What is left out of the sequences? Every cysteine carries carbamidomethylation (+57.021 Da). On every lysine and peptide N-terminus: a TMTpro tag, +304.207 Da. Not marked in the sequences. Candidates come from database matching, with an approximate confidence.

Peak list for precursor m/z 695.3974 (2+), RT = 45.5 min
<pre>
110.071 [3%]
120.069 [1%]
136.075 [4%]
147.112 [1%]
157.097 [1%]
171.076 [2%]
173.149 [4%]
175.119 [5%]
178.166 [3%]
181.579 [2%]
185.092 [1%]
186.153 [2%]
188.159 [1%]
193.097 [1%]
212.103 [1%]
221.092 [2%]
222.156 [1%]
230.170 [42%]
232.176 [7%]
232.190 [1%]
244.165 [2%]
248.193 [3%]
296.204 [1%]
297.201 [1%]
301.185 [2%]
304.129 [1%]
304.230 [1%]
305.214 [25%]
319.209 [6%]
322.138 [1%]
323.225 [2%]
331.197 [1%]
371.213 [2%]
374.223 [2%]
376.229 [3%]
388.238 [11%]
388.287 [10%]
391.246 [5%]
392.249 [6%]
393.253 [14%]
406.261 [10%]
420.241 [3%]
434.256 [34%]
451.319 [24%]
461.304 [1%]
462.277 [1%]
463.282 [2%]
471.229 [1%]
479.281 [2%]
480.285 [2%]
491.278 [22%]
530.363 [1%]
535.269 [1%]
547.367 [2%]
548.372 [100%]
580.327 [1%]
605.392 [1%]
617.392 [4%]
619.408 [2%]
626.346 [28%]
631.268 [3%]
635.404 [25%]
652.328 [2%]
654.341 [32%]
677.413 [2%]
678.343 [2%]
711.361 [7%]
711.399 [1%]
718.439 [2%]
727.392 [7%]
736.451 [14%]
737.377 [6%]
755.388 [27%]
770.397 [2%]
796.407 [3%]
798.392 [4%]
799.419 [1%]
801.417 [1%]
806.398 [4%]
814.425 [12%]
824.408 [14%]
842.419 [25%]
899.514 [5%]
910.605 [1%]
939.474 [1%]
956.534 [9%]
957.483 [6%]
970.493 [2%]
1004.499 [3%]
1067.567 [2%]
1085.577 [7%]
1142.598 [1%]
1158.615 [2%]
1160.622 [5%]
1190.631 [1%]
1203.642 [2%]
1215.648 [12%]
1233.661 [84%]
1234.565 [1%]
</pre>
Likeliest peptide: EGYTSPK (secure)
Modified residues: only the fixed ones | Elemental formula: C50[13C]14H102N10[15N]4O19 | Theoretical neutral mass: 1388.7797 Da | Backbone bonds with an ion: 6 of 6 | Species: Mus musculus | Neutral mass: 1388.780 Da | Residues whose order the peaks leave open: none
Labelled peaks:
451.319  y1
548.372  y2
635.404  y3
736.451  y4
899.514  y5
956.534  y6
434.256  b1
491.278  b2
654.341  b3
755.388  b4
842.419  b5
939.474  b6
530.363  y2-H2O
617.392  y3-H2O
718.439  y4-H2O
737.377  b4-H2O
824.408  b5-H2O
406.261  a1
463.282  a2
626.346  a3
727.392  a4
814.425  a5
157.097  int SP-CO
185.092  int SP
193.097  int GY-CO
221.092  int GY
304.129  int GYT-H2O
322.138  int GYT
136.075  immonium Y
305.214  intact tag

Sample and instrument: The specimen is from Mus musculus. Sample conditions: material: chondrocytes; extract: total protein (unenriched); fraction: 02. Proteolysis was carried out with trypsin. The data come from Orbitrap Fusion Lumos.